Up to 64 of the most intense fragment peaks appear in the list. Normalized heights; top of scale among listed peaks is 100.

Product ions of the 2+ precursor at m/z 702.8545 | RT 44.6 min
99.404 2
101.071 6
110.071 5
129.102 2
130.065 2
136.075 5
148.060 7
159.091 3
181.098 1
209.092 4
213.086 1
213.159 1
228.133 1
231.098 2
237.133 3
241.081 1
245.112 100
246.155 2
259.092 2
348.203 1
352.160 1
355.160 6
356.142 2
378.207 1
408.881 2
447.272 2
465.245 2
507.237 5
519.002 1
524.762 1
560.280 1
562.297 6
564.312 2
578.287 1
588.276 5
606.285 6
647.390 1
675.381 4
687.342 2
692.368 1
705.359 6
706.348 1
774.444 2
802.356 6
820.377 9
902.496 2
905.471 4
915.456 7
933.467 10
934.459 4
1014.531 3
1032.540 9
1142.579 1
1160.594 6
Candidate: EEPIHVDIVQPE [high, 99%]
Mods: none | Molecular formula: C62H97N15O22 | Calculated mass: 1403.6933 Da | Bonds covered: 9 of 11 | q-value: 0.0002 | Source protein: Protein farnesyltransferase/geranylgeranyltransferase type-1 subunit alpha (fnta.S, A9ULW7) | Location: 368-379 | Organism: Xenopus laevis | Precursor neutral mass: 1403.694 Da
Peak identities: 101.07 is Q immonium | 110.07 is H immonium | 148.06 is y1 | 213.16 is internal-IV | 228.13 is internal-VQ | 231.10 is a2 | 237.13 is internal-HV | 241.08 is b2-H2O | 245.11 is y2 | 259.09 is b2 | 348.20 is internal-PIH | 352.16 is internal-HVD | 355.16 is y3-H2O | 356.14 is b3 | 447.27 is internal-PIHV | 465.25 is internal-IHVD | 562.30 is internal-PIHVD | 588.28 is b5-H2O | 606.29 is b5 | 675.38 is internal-PIHVDI | 687.34 is b6-H2O | 705.36 is b6 | 820.38 is b7 | 905.47 is a8 | 915.46 is b8-H2O | 933.47 is b8 | 1014.53 is b9-H2O | 1032.54 is b9 | 1142.58 is b10-H2O | 1160.59 is b10

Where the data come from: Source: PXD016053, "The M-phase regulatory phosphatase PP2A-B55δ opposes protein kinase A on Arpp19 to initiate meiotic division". The sample comes from Xenopus laevis. The digesting enzyme was trypsin. The spectra were recorded on Q Exactive Plus.